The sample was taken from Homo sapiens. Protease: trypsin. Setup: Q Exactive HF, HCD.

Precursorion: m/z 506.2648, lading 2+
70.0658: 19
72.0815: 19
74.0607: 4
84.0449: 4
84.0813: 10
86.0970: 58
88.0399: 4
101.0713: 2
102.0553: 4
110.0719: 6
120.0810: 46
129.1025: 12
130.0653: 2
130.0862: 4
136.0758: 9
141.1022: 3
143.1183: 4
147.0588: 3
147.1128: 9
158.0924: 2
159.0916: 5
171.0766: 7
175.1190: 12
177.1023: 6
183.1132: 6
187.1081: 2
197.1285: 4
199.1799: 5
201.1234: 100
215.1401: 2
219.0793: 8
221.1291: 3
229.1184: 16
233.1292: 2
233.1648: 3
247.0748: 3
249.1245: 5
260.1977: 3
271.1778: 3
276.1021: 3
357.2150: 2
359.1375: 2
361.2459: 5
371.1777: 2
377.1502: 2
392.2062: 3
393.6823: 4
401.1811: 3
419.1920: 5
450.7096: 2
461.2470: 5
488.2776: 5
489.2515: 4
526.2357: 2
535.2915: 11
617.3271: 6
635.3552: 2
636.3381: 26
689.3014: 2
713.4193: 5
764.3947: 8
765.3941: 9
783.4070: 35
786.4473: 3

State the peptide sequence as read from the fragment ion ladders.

The 2+ precursor ion, m/z 506.2648, has neutral mass 1010.515 Da.

Series: y; read from: C-terminus; start: water plus a proton (19.018):
y1 147.1128: +128.0950 = K
y2 260.1977: +113.0849 = L/I
y3 361.2459: +101.0482 = T
y ion 535.2915: +174.0456 = maybe S + S
y ion 636.3381: +101.0466 = T
y ion 783.4070: +147.0689 = F
Intact peptide (MH+) less the final y ion: 228.12 = a gap (could be D + L/I, or E + V, in either order)

These steps get as far as <228.12>FT<174.0456>TLK, leaving the gaps open. L stands for leucine or isoleucine, which have the same mass.

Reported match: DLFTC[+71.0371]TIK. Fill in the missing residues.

Gap 228.12 -> DL (228.111)
Gap 174.0456 -> C[+71.0371] (174.046)
Its calculated mass is 1010.511 Da, and the precursor gives 1010.515.

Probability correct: 90%
Identified fragments: 74.0607 is immonium T, 84.0813 is immonium K-NH3, 86.0970 is immonium L/I, 88.0399 is a1, 120.0810 is immonium F, 129.1025 is y1-H2O, 130.0862 is y1-NH3, 147.1128 is y1, 197.1285 is internal TI-H2O, 201.1234 is a2, 215.1401 is internal TI, 221.1291 is internal FT-CO, 229.1184 is b2, 249.1245 is internal FT, 260.1977 is y2, 276.1021 is internal TC[+71.0371], 359.1375 is internal TC[+71.0371]T-H2O, 361.2459 is y3, 377.1502 is internal TC[+71.0371]T, 392.2062 is y6^2, 535.2915 is y4, 636.3381 is y5, 765.3941 is y6-H2O, 783.4070 is y6